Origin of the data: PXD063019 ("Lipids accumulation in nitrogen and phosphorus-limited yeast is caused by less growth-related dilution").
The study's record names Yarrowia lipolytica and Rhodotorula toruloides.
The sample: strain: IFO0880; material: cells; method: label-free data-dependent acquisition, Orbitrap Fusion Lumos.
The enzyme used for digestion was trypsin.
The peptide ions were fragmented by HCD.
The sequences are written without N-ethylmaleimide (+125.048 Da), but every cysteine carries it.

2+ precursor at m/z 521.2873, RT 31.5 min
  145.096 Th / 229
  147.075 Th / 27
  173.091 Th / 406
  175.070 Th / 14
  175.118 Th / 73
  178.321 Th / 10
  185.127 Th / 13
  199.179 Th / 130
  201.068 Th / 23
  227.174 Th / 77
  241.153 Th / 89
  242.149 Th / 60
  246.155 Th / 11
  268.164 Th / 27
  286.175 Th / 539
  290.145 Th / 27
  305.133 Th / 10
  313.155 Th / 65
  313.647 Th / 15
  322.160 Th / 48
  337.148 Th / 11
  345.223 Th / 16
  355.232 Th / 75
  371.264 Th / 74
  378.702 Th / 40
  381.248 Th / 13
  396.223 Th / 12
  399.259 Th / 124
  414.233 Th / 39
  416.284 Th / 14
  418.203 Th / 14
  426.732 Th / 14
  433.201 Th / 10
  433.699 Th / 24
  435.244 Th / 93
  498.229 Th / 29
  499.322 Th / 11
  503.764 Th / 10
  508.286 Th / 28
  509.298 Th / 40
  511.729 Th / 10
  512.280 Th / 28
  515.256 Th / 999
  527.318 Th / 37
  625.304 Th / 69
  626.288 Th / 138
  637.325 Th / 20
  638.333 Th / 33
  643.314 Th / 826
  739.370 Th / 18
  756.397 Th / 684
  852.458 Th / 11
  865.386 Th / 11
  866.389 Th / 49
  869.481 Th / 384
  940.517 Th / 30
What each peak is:
- y1 +R, 175.12
- y2 +D, 290.15
- y3 +Q, 418.20
- y4 +P, 515.26
- y5 +Q, 643.31
- y5^2, 322.16
- y6 +I, 756.40
- y6^2, 378.70
- y7 +L, 869.48
- y7^2, 435.24
- y8 +A, 940.52
- b2 +TA, 173.09
- b3 +L, 286.18
- b4 +I, 399.26
- b5 +Q, 527.32
- y4-17, 498.23
- y5-18, 625.30
- y5-17, 626.29
- y5-18^2, 313.16
- y5-17^2, 313.65
- y6-17, 739.37
- y7-17, 852.46
- y7-17^2, 426.73
- b3-18, 268.16
- b4-18, 381.25
- a2, 145.10
- a4, 371.26
- a5, 499.32
- prec-18^2, 512.28
- int. AL, 185.13
- int. LI-28, 199.18
- int. LI, 227.17
- int. IQ, 242.15
- int. LIQ, 355.23
Proposed peptide: TALIQPQDR
ID confidence: 99%
Mods: none
Molecular formula: C44H76N14O15
Calculated mass: 1040.5615 Da
Bonds covered: 8 of 8